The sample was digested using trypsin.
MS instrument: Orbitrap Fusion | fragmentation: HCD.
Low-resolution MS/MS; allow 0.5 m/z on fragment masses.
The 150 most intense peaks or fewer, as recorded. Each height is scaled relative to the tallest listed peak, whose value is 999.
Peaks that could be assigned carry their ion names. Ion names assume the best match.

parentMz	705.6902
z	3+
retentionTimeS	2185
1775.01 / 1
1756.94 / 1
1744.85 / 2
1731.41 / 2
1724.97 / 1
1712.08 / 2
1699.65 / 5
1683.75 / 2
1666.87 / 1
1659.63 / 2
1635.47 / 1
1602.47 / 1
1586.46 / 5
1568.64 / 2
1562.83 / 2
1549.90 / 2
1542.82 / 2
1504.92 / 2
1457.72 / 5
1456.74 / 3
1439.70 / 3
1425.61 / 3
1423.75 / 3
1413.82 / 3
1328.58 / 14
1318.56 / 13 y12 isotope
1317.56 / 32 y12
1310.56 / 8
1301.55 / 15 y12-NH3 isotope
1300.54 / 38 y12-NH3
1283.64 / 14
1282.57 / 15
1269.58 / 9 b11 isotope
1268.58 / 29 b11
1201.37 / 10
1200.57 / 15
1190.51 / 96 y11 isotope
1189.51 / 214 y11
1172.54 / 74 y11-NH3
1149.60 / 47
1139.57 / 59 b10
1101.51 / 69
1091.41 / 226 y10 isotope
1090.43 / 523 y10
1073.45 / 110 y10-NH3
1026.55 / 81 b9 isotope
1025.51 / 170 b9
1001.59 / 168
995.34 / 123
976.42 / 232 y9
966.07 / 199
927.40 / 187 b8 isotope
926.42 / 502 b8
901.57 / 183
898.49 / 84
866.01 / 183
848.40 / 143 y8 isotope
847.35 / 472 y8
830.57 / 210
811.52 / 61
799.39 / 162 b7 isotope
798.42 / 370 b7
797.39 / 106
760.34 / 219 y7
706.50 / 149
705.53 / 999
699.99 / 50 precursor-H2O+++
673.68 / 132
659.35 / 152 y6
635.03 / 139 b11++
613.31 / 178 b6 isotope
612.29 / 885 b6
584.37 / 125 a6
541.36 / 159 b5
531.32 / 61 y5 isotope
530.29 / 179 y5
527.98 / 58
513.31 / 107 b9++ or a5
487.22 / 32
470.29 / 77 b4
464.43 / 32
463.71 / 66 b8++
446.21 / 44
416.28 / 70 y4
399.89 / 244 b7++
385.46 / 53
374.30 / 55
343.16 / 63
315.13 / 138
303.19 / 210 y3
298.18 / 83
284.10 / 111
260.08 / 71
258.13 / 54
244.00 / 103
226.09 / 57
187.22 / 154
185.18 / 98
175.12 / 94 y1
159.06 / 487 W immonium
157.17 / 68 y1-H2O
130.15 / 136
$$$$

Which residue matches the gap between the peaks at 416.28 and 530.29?
It works out to 114.01, which fits asparagine (N) (residue mass 114.04).

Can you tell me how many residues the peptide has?
A total of 19 residues.

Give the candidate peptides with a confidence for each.
RIAEAAWQVNESTENIGAR (99%)

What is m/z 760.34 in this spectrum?
mz=760.34; ion=y7; description=the last 7 residues (TENIGAR), charge 1+